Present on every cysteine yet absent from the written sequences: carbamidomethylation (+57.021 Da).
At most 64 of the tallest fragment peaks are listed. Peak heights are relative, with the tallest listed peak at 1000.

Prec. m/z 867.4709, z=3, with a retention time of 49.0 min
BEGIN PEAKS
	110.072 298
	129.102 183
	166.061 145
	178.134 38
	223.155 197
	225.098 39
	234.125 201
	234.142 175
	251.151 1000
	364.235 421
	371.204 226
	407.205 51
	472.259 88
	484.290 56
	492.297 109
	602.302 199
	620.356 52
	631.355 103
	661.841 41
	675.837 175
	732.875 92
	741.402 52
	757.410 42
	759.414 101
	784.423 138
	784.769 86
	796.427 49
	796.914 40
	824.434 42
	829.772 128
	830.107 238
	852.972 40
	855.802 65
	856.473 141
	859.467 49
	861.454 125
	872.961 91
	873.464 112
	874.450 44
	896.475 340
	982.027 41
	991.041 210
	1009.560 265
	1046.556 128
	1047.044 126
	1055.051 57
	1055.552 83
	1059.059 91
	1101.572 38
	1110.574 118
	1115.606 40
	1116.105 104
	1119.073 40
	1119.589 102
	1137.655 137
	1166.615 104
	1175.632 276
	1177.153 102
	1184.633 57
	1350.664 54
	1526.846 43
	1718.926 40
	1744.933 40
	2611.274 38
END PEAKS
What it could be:
1. LHLQQHVSMEFLKLHQFLHSK (very strong, 99%)
Modified residues: none
Theoretical neutral mass: 2599.3846 Da
Share of listed intensity explained: 81%
From protein: E3 ubiquitin-protein ligase TRIM69 (TRIM69, Q86WT6)
Order not fixed by the main ion series: S20-K21
Fragment annotation:
234.142	y2
371.204	y3
484.290	y4
631.355	y5
759.414	y6
896.475	y7
1009.560	y8
1137.655	y9
1526.846	y12
1744.933	y14
872.961	y14^2
991.041	y16^2
1055.051	y17^2
1119.073	y18^2
1175.632	y19^2
829.772	y20^3
251.151	b2
364.235	b3
492.297	b4
620.356	b5
757.410	b6
856.473	b7
472.259	b8^2
602.302	b10^2
1350.664	b11
675.837	b11^2
796.427	b13^2
852.972	b14^2
1059.059	b17^2
1115.606	b18^2
129.102	y1-18
741.402	y6-18
982.027	y16-18^2
1046.556	y17-17^2
1110.574	y18-17^2
1166.615	y19-18^2
223.155	a2
861.454	p-18^3
225.098	internal HS
110.072	imm H
830.107	y20^3 M+1
873.464	y14^2 M+1
1055.552	y17^2 M+1
1116.105	b18^2 M+1

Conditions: Species sampled: Homo sapiens. The protein sample was treated with trypsin for digestion. Fragment ions were generated by HCD.